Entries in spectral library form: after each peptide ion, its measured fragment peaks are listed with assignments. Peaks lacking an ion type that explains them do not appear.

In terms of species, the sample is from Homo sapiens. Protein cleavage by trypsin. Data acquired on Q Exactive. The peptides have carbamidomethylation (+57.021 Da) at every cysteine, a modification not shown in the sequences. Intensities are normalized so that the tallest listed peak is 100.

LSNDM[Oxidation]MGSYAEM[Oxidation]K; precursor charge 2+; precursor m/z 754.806
<pre>
129.102 / 73.2 y1-H2O
130.086 / 27.7 y1-NH3
136.076 / 11.3 imm. Y
147.113 / 61.7 y1
173.128 / 42.1 a2
201.123 / 32.0 b2
202.081 / 14.3 internal SN
230.078 / 10.8 internal ND
230.150 / 9.6 y2-CH4SO
263.071 / 8.8 internal DM[Oxidation]
294.148 / 76.9 y2
317.109 / 33.3 internal SND
377.113 / 29.6 internal NDM[Oxidation]
405.179 / 34.4 y3-H2O
423.190 / 14.7 y3
494.227 / 41.9 y4
593.297 / 8.9 y5-CH4SO
657.288 / 12.4 y5
737.345 / 71.6 y7-CH4SO
744.318 / 12.5 y6
801.346 / 100.0 y7
868.380 / 32.5 y8-CH4SO
932.387 / 51.8 y8
1015.414 / 25.8 y9-CH4SO
1079.413 / 12.8 y9
1194.436 / 23.3 y10
1244.490 / 9.7 y11-CH4SO
</pre>
Posterior probability: 98%

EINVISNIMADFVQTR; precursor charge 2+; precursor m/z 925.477
<pre>
120.080 / 14.5 imm. F
175.119 / 11.4 y1
186.123 / 24.4 internal NV-CO
214.118 / 30.0 internal NV
215.139 / 27.0 a2
225.124 / 9.0 b2-H2O
243.133 / 11.5 b2
276.167 / 25.6 y2
327.202 / 10.8 internal INV
339.166 / 84.4 b3-H2O
357.176 / 100.0 b3
404.227 / 9.8 y3
428.250 / 42.4 a4
438.233 / 26.9 b4-H2O
456.248 / 82.7 b4
650.360 / 36.8 y5
765.382 / 14.0 y6
836.422 / 30.1 y7
967.465 / 89.8 y8
1080.548 / 14.1 y9
1194.591 / 14.2 y10
1281.629 / 95.2 y11
1394.713 / 56.0 y12
</pre>
Posterior probability: 99%